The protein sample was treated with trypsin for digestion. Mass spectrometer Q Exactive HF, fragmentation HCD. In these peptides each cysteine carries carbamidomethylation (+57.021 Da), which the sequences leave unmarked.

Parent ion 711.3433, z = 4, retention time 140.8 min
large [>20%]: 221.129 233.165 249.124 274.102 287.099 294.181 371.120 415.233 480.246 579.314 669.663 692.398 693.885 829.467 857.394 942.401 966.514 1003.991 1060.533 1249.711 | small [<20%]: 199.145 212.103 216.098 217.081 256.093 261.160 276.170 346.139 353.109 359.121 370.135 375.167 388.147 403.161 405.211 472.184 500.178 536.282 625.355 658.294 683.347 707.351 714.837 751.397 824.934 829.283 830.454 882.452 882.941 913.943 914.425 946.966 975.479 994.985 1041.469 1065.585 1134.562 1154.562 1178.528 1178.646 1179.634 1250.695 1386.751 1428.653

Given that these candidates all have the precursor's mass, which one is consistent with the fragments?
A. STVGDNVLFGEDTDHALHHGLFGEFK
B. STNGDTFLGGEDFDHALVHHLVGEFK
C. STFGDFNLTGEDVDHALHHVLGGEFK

It's B: STNGDTFLGGEDFDHALVHHLVGEFK. Counting the matched b and y ions gives 3 for A, 20 for B and 2 for C.

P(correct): 99%
Explained peaks:
216.098  int. TN
217.081  int. DT
221.129  int. TF-CO
233.165  int. FL-CO
249.124  int. TF
256.093  int. GDT-H2O
261.160  int. FL
274.102  int. GDT
276.170  y2-H2O
287.099  int. NGD
294.181  y2
359.121  int. GGED
388.147  int. TNGD
405.211  y3-H2O
415.233  y7^2
480.246  y4
579.314  y5
625.355  y11^2
669.663  y18^3
692.398  y6
693.885  y12^2
707.351  y19^3
751.397  y13^2
824.934  y14^2
882.452  y15^2
946.966  y16^2
966.514  y8
975.479  y17^2
994.985  y18-H2O^2
1003.991  y18^2
1060.533  y19^2
1065.585  y9
1249.711  y11
1386.751  y12